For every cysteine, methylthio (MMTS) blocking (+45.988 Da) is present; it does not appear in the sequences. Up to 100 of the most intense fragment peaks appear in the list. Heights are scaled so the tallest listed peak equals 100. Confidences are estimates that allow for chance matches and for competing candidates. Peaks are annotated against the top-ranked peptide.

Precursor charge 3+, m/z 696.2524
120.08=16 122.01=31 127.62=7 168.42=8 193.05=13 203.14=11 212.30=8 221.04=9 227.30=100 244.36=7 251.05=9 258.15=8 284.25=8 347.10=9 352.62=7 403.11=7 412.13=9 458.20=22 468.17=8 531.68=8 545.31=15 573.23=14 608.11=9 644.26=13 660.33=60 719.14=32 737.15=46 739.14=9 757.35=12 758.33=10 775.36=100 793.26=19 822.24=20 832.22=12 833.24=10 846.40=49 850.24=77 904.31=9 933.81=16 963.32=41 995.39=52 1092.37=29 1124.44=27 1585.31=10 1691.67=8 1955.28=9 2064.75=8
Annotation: y2 +LA = 203.14, y5 +RAD = 545.31, y6 +D = 660.33, y7 +D = 775.36, y8 +A = 846.40, y9 +C = 995.39, y10 +E = 1124.44, b6 = 737.15, b7 +L = 850.24, b8 +L = 963.32, b9 +E = 1092.37, y7-H2O = 757.35, y7-NH3 = 758.33, b6-H2O = 719.14, b7-H2O = 832.22, b16-H2O 2+ = 933.81, a2 = 251.05, a7 = 822.24, CA-CO internal = 193.05, CA internal = 221.04, ADDR internal = 458.20
Match: ECCHGDLLECADDRADLA, 99%
Modified residues: only the fixed ones | Chemical formula: C79H127N23O31S6 | Matched intensity: 65% | Cleavages seen: 9 of 17 | Observed mass: 2085.735 Da | Specificity: one end was not made by the enzyme | Order taken from the database: E1-D6, R14-D16, L17-A18

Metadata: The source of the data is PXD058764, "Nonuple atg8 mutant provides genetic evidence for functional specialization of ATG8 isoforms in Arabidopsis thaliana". Taxonomy: Arabidopsis thaliana. Conditions of this sample: strain: Col-0; material: seedlings, 7-day-old; extract: streptavidin pull-down of biotinylated proteins, on-bead trypsin digest. Peptides were produced with trypsin as the protease. Data were collected with HCD fragmentation on Orbitrap Exploris 480.